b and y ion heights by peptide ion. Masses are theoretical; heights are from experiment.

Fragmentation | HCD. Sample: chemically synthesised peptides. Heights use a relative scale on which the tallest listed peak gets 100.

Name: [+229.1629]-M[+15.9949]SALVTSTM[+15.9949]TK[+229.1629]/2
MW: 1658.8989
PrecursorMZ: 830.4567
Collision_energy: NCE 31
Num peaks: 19
376.276 100 y1
377.206 91 b1
464.238 34 b2
477.323 50 y2
535.275 68 b3
624.359 24 y3
648.359 87 b4
725.406 22 y4
747.427 93 b5
812.439 57 y5
848.475 31 b6
913.486 81 y6
935.507 11 b7
1012.555 37 y7
1036.555 7 b8
1125.639 16 y8
1183.590 3 b9
1196.676 18 y9
1283.708 18 y10

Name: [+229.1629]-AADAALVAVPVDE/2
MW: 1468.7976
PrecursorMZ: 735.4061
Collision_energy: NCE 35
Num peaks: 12
148.060 3 y1
263.087 19 y2
301.207 3 b1
362.156 6 y3
459.209 77 y4
487.271 19 b3
558.308 14 b4
629.346 65 b5
742.430 100 b6
841.498 44 b7
912.535 66 b8
1011.604 14 b9

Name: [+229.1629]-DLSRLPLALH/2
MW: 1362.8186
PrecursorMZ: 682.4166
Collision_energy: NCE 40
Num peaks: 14
156.077 100 y1
269.161 10 y2
340.198 5 y3
345.197 22 b1
458.281 6 b2
512.821 7 b7++
545.313 4 b3
548.340 18 b8++
550.335 5 y5
604.882 6 b9++
701.414 4 b4
1019.636 6 y9
1024.635 4 b7
1095.672 6 b8

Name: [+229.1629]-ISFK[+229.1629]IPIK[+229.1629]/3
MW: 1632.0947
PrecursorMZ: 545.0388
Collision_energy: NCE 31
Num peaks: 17
293.710 6 y3++
343.254 21 b1
376.276 19 y1
430.286 6 b2
467.810 42 b4++
489.360 4 y2
524.352 100 b5++
528.881 5 y5++
572.878 1 b6++
577.355 2 b3
586.413 61 y3
602.415 5 y6++
629.420 9 b7++
645.931 29 y7++
699.497 5 y4
934.613 1 b4
1047.697 3 b5

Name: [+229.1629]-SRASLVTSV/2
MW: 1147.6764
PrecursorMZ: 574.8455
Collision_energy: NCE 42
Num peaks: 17
118.086 36 y1
205.118 100 y2
306.166 10 y3
316.190 59 b4++
317.202 5 b1
372.732 81 b5++
422.266 78 b6++
472.790 47 b7++
473.303 28 b2
516.306 27 b8++
544.340 4 b3
631.372 15 b4
744.457 49 b5
832.489 2 y8
843.525 22 b6
944.573 5 b7
1031.605 2 b8

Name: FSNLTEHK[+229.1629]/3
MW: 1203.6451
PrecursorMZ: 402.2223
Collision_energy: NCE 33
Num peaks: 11
235.108 12 b2
257.171 68 y2++
321.692 14 y3++
372.216 51 y4++
376.276 100 y1
428.758 33 y5++
485.780 26 y6++
513.335 94 y2
529.296 70 y7++
642.377 39 y3
743.425 45 y4

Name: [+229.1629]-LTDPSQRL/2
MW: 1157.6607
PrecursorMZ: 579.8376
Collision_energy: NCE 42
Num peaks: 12
132.102 1 y1
288.203 3 y2
343.254 16 b1
416.262 1 y3
444.302 10 b2
503.294 1 y4
559.329 100 b3
600.346 93 y5
656.382 2 b4
743.414 5 b5
816.421 2 y7
871.472 2 b6

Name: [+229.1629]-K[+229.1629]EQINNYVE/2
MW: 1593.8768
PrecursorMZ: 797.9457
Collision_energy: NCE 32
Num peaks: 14
148.060 2 y1
247.129 4 y2
479.310 8 b4++
536.332 29 b5++
587.428 4 b1
593.353 100 b6++
674.885 48 b7++
716.471 3 b2
724.419 16 b8++
844.529 5 b3
957.613 3 b4
1071.656 3 b5
1185.699 4 b6
1348.763 1 b7

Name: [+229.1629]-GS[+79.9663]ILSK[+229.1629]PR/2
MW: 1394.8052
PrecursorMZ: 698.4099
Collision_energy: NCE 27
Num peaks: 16
175.119 10 y1
272.172 100 y2
287.192 12 b1
454.190 39 b2
471.819 7 y6++
555.318 4 y7++
562.828 5 b6++
567.274 5 b3
611.354 3 b7++
629.430 30 y3
680.358 26 b4
716.462 30 y4
767.390 3 b5
829.546 22 y5
942.630 27 y6
1124.648 10 b6

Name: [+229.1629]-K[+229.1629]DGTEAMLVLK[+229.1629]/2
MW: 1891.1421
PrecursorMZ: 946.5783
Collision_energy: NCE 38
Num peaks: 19
376.276 100 y1
489.360 44 y2
587.428 25 b1
588.428 22 y3
596.326 40 b7++
652.868 34 b8++
653.368 17 y10++
701.512 10 y4
702.455 45 b2
832.553 8 y5
903.590 10 y6
989.567 23 b5
1060.604 25 b6
1190.702 16 y9
1191.644 36 b7
1304.728 20 b8
1305.729 18 y10
1403.797 27 b9
1516.881 13 b10

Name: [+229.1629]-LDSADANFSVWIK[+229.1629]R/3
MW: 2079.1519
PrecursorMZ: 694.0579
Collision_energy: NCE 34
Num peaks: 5
175.119 20 y1
458.281 40 b2
675.398 100 y9++
731.377 40 b5
811.946 40 y12++

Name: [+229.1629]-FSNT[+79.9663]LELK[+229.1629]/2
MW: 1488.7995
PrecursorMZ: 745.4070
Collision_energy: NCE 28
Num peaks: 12
376.276 53 y1
377.239 46 b1
464.271 16 b2
489.360 58 y2
578.314 25 b3
618.402 36 y3
731.486 100 y4
759.328 11 b4
872.412 2 b5
1001.454 18 b6
1113.575 9 y7
1114.538 11 b7